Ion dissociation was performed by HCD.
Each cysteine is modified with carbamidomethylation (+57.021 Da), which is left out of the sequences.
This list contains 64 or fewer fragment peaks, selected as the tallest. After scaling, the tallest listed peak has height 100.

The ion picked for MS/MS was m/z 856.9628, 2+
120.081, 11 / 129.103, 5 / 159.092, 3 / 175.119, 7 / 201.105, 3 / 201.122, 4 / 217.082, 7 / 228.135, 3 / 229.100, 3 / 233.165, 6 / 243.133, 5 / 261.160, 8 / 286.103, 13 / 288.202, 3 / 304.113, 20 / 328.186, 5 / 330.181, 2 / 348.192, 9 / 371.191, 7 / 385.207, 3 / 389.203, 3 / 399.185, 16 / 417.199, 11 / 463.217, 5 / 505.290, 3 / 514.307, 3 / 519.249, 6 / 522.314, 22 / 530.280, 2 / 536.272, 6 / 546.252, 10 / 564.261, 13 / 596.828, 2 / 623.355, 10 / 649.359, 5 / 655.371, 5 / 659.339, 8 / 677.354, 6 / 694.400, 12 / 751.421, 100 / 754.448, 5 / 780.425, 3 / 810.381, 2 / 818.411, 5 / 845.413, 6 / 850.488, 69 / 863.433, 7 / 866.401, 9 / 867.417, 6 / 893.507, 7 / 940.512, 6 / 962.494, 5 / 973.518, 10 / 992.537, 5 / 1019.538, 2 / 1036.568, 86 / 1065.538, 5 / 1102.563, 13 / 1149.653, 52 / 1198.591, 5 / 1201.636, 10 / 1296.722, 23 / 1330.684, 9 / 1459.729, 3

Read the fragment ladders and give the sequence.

Precursor m/z 856.9628, charge 2+, neutral mass 1711.911 Da.

y ions: C-terminus first, starting mass water plus a proton (19.018):
y1 175.119: +156.101 = R
y2 288.202: +113.083 = L/I
y4 522.314: +234.112 = possibly A + Y, or F + S, or H + P (order not shown)
y5 623.355: +101.041 = T
y6 694.400: +71.045 = A
y7 751.421: +57.021 = G
y8 850.488: +99.067 = V
y9 1036.568: +186.080 = W
y10 1149.653: +113.085 = L/I
y11 1296.722: +147.069 = F
End of the y ladder to MH+: 416.20 = an unassigned stretch

b series | from N-terminus | start H+ (1.007):
b2 217.082: +216.075 = possibly D + T, or E + S (order not shown)
b3 304.113: +87.031 = S
b4 417.199: +113.086 = L/I
b5 564.261: +147.062 = F
b6 677.354: +113.093 = L/I
b7 863.433: +186.079 = W
b8 962.494: +99.061 = V

Partial sequence: <gap 216.075>SLFLWVGAT<gap 234.112>LR. L stands for leucine or isoleucine, which have the same mass.

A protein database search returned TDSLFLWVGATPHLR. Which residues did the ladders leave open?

216.075: TD, 216.075 by calculation
234.112: PH, 234.112 by calculation
Calculated mass 1711.905 Da; observed 1711.911 Da.

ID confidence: high
Peak annotations: 175.119 y1, 288.202 y2, 522.314 y4, 623.355 y5, 694.400 y6, 751.421 y7, 850.488 y8, 1036.568 y9, 1149.653 y10, 1296.722 y11, 217.082 b2, 304.113 b3, 417.199 b4, 564.261 b5, 677.354 b6, 863.433 b7, 962.494 b8, 505.290 y4-NH3, 286.103 b3-H2O, 399.185 b4-H2O, 546.252 b5-H2O, 659.339 b6-H2O, 845.413 b7-H2O, 389.203 a4, 536.272 a5, 649.359 a6, 201.122 internal SL, 228.135 internal VGA, 233.165 internal LF-CO, 261.160 internal LF, 330.181 internal SLF-H2O, 348.192 internal SLF, 463.217 internal DSLF, 120.081 Imm-F, 159.092 Imm-W
Probable co-eluting peptide: AALEEVEGDVAELELK (2+, m/z 857.94): 385.207 b4, 973.518 y9, 1102.563 y10, 1201.636 y11